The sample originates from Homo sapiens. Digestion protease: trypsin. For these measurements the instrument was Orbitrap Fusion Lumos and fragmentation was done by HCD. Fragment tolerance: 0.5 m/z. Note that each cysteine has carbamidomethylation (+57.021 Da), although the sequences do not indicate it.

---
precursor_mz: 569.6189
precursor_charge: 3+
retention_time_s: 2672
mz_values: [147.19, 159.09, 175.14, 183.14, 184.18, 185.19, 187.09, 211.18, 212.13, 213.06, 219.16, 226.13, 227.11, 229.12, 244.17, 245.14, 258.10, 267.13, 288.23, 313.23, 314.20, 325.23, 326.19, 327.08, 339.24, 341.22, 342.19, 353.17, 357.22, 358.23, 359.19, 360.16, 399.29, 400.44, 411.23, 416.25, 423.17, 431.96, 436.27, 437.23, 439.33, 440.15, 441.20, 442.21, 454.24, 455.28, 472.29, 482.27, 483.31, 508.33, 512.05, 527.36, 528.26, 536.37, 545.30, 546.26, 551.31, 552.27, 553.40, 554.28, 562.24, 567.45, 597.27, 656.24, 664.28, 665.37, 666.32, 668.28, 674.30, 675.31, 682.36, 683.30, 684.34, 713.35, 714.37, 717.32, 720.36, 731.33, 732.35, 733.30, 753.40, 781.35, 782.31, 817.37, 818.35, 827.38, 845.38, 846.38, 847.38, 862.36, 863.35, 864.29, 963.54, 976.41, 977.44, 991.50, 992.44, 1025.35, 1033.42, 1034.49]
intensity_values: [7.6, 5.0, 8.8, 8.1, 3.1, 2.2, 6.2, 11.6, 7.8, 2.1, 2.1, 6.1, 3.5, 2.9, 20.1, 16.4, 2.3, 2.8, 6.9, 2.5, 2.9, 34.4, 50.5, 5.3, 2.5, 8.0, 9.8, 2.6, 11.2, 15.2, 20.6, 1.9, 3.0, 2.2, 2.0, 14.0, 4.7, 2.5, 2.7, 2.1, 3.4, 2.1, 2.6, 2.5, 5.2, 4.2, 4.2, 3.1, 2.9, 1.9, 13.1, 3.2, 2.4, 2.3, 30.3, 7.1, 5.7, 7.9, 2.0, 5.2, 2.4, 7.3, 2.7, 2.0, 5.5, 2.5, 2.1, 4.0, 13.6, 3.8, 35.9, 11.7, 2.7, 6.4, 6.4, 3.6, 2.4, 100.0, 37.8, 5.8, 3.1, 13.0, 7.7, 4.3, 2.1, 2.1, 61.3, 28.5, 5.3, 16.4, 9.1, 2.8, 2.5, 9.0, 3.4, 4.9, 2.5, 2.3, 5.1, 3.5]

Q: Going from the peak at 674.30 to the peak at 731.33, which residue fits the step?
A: Difference 57.03, in line with glycine (G) (residue mass 57.02).

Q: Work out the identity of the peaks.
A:
175.14  y1
288.23  y2
416.25  y3
545.30  y4
674.30  y5
731.33  y6
862.36  y7
1025.35  y8
226.13  b2
339.24  b3
454.24  b4
682.36  b6
342.19  b6++
845.38  b7
976.41  b8
1033.42  b9
713.35  y6-H2O
436.27  b4-H2O
664.28  b6-H2O
781.35  y13-NH3++ or y13-H2O++
546.26  y4 isotope
675.31  y5 isotope
683.30  b6 isotope
732.35  y6 isotope
846.38  b7 isotope
863.35  y7 isotope
977.44  b8 isotope
1034.49  b9 isotope

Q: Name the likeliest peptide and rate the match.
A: KPLDIDYMGEEQLR
Posterior probability: 99%

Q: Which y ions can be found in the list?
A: y1, y2, y3, y4, y5, y6, y7 and y8.

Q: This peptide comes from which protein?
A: Troponin T, slow skeletal muscle (TNNT1, P13805), residues 191 to 204.

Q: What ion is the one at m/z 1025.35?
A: m/z 1025.35 is y8: the last 8 residues (YMGEEQLR), charge 1+.

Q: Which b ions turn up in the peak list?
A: b2, b3, b4, b6, b7, b8 and b9.